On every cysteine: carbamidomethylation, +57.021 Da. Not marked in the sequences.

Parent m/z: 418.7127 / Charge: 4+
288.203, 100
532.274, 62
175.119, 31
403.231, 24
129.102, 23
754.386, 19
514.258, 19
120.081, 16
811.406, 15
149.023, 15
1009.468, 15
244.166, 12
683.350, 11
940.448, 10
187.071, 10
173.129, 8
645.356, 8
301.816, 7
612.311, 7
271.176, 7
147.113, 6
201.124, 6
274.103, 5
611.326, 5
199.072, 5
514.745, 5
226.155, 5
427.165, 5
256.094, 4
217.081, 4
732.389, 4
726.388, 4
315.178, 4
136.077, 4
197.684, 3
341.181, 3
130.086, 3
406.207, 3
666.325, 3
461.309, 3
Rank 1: KRPDDAAGESLEDLR
ID confidence: almost certain, 99%
Next best: none close
Chemical formula: C68H114N22O27
Precursor mass error: -0.4 ppm
Intensity explained: 76%
Cleavages seen: 10 of 14
Observed mass: 1670.822 Da
Matched peaks: SL-28 internal at 173.129, y1 at 175.119, DA internal at 187.071, ES-18 internal at 199.072, SL internal at 201.124, ES internal at 217.081, GES-18 internal at 256.094, y2-17 at 271.176, GES internal at 274.103, y2 at 288.203, y3 at 403.231, b8^2+ at 406.207, y4-18 at 514.258, y4 at 532.274, b5 at 612.311, y5 at 645.356, b6-17 at 666.325, b6 at 683.350, a7 at 726.388, y6 at 732.389, b7 at 754.386, b8 at 811.406, b9 at 940.448, b10-18 at 1009.468

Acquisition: The sample was sourced from Sordaria macrospora. The sample: strain: R19027 (wild type); genotype: wild type; genome: PRJNA391581; material: mycelium; time: 7 days; medium: BMM liquid medium; method: trypsin digestion, pH 8. Proteins were cut into peptides with trypsin.